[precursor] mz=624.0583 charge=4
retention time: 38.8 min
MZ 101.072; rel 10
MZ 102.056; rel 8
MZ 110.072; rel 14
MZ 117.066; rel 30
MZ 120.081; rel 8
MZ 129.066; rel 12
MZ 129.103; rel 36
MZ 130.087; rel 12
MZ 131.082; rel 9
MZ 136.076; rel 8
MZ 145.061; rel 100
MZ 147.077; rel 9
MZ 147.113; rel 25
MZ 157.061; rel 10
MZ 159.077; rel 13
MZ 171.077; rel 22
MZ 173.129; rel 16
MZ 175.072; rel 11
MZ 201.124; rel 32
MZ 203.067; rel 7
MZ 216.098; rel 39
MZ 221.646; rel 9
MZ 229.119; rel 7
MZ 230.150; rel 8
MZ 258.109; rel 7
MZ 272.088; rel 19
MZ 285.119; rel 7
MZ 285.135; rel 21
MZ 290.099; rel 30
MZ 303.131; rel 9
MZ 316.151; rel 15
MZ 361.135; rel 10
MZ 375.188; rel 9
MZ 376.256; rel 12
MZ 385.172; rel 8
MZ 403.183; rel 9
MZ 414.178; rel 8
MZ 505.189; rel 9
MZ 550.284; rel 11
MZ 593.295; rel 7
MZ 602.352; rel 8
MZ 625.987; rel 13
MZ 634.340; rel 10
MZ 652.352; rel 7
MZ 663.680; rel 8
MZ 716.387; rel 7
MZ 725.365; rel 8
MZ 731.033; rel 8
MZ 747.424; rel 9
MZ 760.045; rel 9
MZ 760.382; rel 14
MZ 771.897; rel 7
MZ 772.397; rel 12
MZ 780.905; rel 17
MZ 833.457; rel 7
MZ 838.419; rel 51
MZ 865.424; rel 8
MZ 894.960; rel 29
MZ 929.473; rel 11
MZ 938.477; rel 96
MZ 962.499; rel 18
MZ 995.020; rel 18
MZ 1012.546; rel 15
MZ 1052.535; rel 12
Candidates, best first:
* SGASSDISLDEQYKHQLEETKK (0.99)
Mods: none
Error: +0.4 ppm
Matched intensity: 85%
Bonds covered: 16 of 21
Protein match: Oxysterol-binding protein 1 (OSBP, P22059)
Protein positions: 382-403
Residues the ladder does not order: S1-G2, Y13-K14, H15-Q16, T20-K21
Matched peaks:
MZ 101.072; rel 10; assignment Imm-Q
MZ 102.056; rel 8; assignment Imm-E
MZ 110.072; rel 14; assignment Imm-H
MZ 117.066; rel 30; assignment a2
MZ 120.081; rel 8; assignment n/a
MZ 129.066; rel 12; assignment GA internal
MZ 129.103; rel 36; assignment y1-H2O
MZ 130.087; rel 12; assignment y1-NH3
MZ 131.082; rel 9; assignment AS-CO internal
MZ 136.076; rel 8; assignment Imm-Y
MZ 145.061; rel 100; assignment b2
MZ 147.077; rel 9; assignment SS-CO internal
MZ 147.113; rel 25; assignment y1
MZ 157.061; rel 10; assignment SS-H2O internal
MZ 159.077; rel 13; assignment AS internal
MZ 171.077; rel 22; assignment n/a
MZ 173.129; rel 16; assignment IS-CO internal
MZ 175.072; rel 11; assignment SS internal
MZ 201.124; rel 32; assignment IS internal
MZ 203.067; rel 7; assignment SD internal
MZ 216.098; rel 39; assignment b3
MZ 221.646; rel 9; assignment n/a
MZ 229.119; rel 7; assignment DI internal
MZ 230.150; rel 8; assignment TK internal
MZ 258.109; rel 7; assignment EQ internal
MZ 272.088; rel 19; assignment SSD-H2O internal
MZ 285.119; rel 7; assignment b4-H2O
MZ 285.135; rel 21; assignment n/a
MZ 290.099; rel 30; assignment SSD internal
MZ 303.131; rel 9; assignment b4
MZ 316.151; rel 15; assignment SDI internal
MZ 361.135; rel 10; assignment ASSD internal
MZ 375.188; rel 9; assignment n/a
MZ 376.256; rel 12; assignment y3
MZ 385.172; rel 8; assignment n/a
MZ 403.183; rel 9; assignment SSDI internal
MZ 414.178; rel 8; assignment n/a
MZ 505.189; rel 9; assignment b6
MZ 550.284; rel 11; assignment n/a
MZ 593.295; rel 7; assignment n/a
MZ 602.352; rel 8; assignment n/a
MZ 625.987; rel 13; assignment y15+++
MZ 634.340; rel 10; assignment y5
MZ 652.352; rel 7; assignment y10++
MZ 663.680; rel 8; assignment y16+++
MZ 716.387; rel 7; assignment y11++
MZ 725.365; rel 8; assignment n/a
MZ 731.033; rel 8; assignment y18+++
MZ 747.424; rel 9; assignment y6
MZ 760.045; rel 9; assignment y19+++
MZ 760.382; rel 14; assignment y19+++ isotope
MZ 771.897; rel 7; assignment y12-H2O++
MZ 772.397; rel 12; assignment y12-NH3++
MZ 780.905; rel 17; assignment y12++
MZ 833.457; rel 7; assignment n/a
MZ 838.419; rel 51; assignment y13++
MZ 865.424; rel 8; assignment n/a
MZ 894.960; rel 29; assignment y14++
MZ 929.473; rel 11; assignment y15-H2O++
MZ 938.477; rel 96; assignment y15++
MZ 962.499; rel 18; assignment n/a
MZ 995.020; rel 18; assignment y16++
MZ 1012.546; rel 15; assignment y8
MZ 1052.535; rel 12; assignment y17++

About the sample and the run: The sample was prepared from Homo sapiens. Experimental condition: material: bladder tissue; method: LC-MS/MS, Q Exactive HF. Ions fragmented via HCD.